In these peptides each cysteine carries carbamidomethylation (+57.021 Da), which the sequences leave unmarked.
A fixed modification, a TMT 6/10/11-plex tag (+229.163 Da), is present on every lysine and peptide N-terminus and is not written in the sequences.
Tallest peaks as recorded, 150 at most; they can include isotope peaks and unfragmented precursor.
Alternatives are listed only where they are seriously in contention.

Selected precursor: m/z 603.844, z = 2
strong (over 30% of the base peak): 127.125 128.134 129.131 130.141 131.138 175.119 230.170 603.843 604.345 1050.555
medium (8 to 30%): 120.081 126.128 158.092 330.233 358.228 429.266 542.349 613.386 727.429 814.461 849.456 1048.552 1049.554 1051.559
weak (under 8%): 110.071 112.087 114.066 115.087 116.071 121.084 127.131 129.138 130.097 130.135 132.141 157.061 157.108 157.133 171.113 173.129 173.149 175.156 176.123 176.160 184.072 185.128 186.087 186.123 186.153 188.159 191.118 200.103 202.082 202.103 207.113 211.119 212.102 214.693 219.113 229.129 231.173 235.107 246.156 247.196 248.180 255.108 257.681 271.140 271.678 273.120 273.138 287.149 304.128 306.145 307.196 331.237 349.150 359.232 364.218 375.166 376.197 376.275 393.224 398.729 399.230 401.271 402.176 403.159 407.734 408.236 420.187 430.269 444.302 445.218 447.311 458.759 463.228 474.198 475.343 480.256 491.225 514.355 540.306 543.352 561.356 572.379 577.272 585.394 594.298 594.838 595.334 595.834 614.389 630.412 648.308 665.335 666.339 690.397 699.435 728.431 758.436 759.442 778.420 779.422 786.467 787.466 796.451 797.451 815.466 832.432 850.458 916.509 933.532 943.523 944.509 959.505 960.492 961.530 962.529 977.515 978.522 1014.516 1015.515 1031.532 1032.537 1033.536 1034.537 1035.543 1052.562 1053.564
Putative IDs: {"QAIANSFAR": "99%"}
Calculated monoisotopic mass: 1205.6720 Da
Backbone bonds with an ion: 8 of 8
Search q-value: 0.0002
Fragment assignments:
immonium R-NH3 112.09
immonium F 120.08
immonium F isotope 121.08
reporter 126.13
reporter 127.13
reporter 127.13
reporter 128.13
reporter 129.13
reporter 129.14
reporter 130.14
reporter 130.14
reporter 131.14
reporter isotope 132.14
y1-H2O+ 157.11
internal-AI-CO 157.13
y1-NH3+ 158.09
y1+ 175.12
y1+ isotope 176.12
internal-NS-H2O 184.07
internal-AI 185.13
internal-AN 186.09
internal-FA-CO 191.12
internal-NS 202.08
internal-SF-CO 207.11
internal-FA 219.11
y2-NH3+ 229.13
whole tag 230.17
whole tag isotope 231.17
internal-SF 235.11
y2+ 246.16
internal-ANS-H2O 255.11
internal-ANS 273.12
internal-SFA 306.15
a1+ 330.23
a1+ isotope 331.24
internal-NSF 349.15
b1+ 358.23
b1+ isotope 359.23
y3-NH3+ 376.20
y3+ 393.22
a2+ 401.27
internal-ANSF 420.19
b2+ 429.27
b2+ isotope 430.27
y4-NH3+ 463.23
y4+ 480.26
a3+ 514.36
b3+ 542.35
b3+ isotope 543.35
y5-NH3+ 577.27
a4+ 585.39
y5+ 594.30
prec-H2O++ 594.84
prec-NH3++ 595.33
prec-NH3++ isotope 595.83
prec++ 603.84
prec++ isotope 604.35
b4+ 613.39
b4+ isotope 614.39
y6-NH3+ 648.31
y6+ 665.34
y6+ isotope 666.34
a5+ 699.44
b5+ 727.43
b5+ isotope 728.43
y7+ 778.42
y7+ isotope 779.42
a6+ 786.47
a6+ isotope 787.47
b6-H2O+ 796.45
b6-H2O+ isotope 797.45
b6+ 814.46
b6+ isotope 815.47
y8-NH3+ 832.43
y8+ 849.46
y8+ isotope 850.46
a7+ 933.53
b7-H2O+ 943.52
b7-NH3+ 944.51
b7+ 961.53
b7+ isotope 962.53

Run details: Peptides were produced with trypsin as the protease.